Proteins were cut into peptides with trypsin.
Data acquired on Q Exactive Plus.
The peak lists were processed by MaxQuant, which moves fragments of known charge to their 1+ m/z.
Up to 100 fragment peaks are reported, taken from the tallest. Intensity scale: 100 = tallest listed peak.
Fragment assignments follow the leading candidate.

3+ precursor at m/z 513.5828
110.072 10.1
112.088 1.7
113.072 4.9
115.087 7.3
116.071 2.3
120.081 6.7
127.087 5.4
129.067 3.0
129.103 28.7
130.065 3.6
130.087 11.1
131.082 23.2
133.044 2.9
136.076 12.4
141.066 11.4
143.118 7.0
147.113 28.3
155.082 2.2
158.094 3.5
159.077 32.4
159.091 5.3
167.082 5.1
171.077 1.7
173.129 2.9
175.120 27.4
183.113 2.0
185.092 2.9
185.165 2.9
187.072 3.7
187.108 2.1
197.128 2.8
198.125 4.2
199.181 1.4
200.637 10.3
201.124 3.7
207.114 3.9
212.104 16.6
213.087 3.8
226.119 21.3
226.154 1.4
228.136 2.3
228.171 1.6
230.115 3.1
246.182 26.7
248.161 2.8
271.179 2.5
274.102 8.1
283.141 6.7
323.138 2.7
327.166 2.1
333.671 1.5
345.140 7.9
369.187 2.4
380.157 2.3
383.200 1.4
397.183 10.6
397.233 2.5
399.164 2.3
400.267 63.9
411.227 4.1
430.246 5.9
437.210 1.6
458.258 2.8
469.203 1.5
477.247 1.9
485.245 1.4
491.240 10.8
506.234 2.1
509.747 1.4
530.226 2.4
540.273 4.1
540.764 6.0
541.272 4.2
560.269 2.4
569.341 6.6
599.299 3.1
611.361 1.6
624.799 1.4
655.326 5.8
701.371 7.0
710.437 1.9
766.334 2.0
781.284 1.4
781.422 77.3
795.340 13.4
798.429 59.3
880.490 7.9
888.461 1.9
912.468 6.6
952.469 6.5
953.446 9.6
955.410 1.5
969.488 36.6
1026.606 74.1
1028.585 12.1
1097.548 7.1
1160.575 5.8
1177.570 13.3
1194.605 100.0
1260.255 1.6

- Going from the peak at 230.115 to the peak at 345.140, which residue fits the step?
  Between the peaks lies a gap of 115.025, matching aspartate (D), for which the residue mass is 115.027.

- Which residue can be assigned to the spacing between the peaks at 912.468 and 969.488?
  The match is glycine (G): gap 57.020, residue mass 57.021.

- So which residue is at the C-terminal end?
  Arginine [R].

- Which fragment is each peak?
  112.088 immonium R-NH3, 131.082 a2+, 141.066 b2-H2O+, 158.094 y1-NH3+, 159.077 b2+, 159.091 immonium W, 175.120 y1+, 185.092 int DP-CO, 187.072 int AD, 198.125 int PQ-CO, 200.637 y3++, 212.104 b3-H2O+, 213.087 int DP, 226.119 int PQ, 226.154 int PK, 230.115 b3+, 274.102 int SAD, 283.141 int PQG, 345.140 b4+, 397.183 int PQGN, 399.164 int PWD, 400.267 y3+, 485.245 y8++, 540.273 y9-H2O++, 540.764 y9-NH3++, 655.326 y11++, 701.371 y5+, 798.429 y6+, 912.468 y7+, 952.469 y8-NH3+, 969.488 y8+, 1097.548 y9+, 1177.570 y10-NH3+, 1194.605 y10+

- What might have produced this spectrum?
  ASADPQGNPWDPKR
Reliability: firm, 99%
Competing matches: -

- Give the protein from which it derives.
  Formate dehydrogenase-N subunit alpha (fdnG, A0AA42R2M9), residues 783 to 796; number of other genes with the same peptide: 3.

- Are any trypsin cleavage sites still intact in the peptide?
  Yes; the enzyme missed 1, after K13.